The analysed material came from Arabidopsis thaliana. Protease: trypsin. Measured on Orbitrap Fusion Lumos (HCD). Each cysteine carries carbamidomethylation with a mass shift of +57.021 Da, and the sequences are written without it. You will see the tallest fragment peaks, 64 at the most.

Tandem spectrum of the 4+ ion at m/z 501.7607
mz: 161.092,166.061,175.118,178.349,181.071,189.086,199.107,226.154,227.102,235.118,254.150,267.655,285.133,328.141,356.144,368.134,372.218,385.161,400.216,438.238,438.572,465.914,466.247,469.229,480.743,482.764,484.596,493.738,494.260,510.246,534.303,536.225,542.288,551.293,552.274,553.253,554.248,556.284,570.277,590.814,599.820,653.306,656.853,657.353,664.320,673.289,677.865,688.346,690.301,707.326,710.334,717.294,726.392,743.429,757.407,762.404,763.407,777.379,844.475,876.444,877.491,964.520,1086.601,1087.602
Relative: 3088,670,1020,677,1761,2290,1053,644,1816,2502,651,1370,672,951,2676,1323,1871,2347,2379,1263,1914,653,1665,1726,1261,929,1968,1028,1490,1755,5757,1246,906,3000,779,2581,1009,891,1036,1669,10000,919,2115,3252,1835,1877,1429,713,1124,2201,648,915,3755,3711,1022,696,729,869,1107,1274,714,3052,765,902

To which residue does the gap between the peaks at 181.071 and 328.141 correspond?
Delta = 147.070; match: phenylalanine (F) (residue mass 147.068).

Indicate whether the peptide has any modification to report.
Yes, the following: carbamylation on the N-terminus.

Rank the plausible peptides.
#1 [Carbamyl]-HFGPAPGVPHSNTKPYVR [0.85]
#2 anything else [0.15]

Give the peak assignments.
175.118 (y(1)), 181.071 (b(1)), 226.154 (internal-KP), 235.118 (internal-PH), 254.150 (internal-PGV), 267.655 (y(4)²⁺), 328.141 (b(2)), 385.161 (b(3)), 400.216 (y(10)³⁺), 482.764 (y(8)²⁺), 484.596 (y(13)³⁺), 534.303 (y(4)), 542.288 (y(9)-H2O²⁺), 551.293 (y(9)²⁺), 553.253 (b(5)), 590.814 (y(10)-H2O²⁺), 599.820 (y(10)²⁺), 677.865 (y(12)²⁺), 707.326 (b(7)), 726.392 (y(13)²⁺), 877.491 (y(7)), 964.520 (y(8))

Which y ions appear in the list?
y1, y4, y7, y8, y9, y10, y12 and y13.